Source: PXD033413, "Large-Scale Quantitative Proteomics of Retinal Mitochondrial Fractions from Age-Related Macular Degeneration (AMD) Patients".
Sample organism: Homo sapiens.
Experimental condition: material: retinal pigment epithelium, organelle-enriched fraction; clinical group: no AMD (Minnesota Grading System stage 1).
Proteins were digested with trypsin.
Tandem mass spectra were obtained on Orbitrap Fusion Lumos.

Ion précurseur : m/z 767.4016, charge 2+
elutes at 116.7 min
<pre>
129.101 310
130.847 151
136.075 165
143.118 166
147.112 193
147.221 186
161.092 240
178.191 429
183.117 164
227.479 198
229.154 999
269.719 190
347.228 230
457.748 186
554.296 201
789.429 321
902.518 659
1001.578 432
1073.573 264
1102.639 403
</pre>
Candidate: STDQTVLEELASIK
Chance of being right: 0.90
Error: -3.1 ppm | Explained intensity: 46% | Bond coverage: 6 of 13 | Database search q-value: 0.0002 | Source protein: Ran-binding protein 9 (RANBP9, Q96S59) | Protein positions: 392-405 | Taxon: Homo sapiens | Neutral mass: 1532.789 Da | Order not fixed by the main ion series: S1-Q4, E8-A11, S12-I13
Peak assignments:
<pre>
129.101 310 y_1-18
130.847 151 ?
136.075 165 ?
143.118 166 ?
147.112 193 y_1
147.221 186 ?
161.092 240 a_2
178.191 429 ?
183.117 164 ?
227.479 198 ?
229.154 999 ?
269.719 190 ?
347.228 230 y_3
457.748 186 ?
554.296 201 ?
789.429 321 y_7
902.518 659 y_8
1001.578 432 y_9
1073.573 264 ?
1102.639 403 y_10
</pre>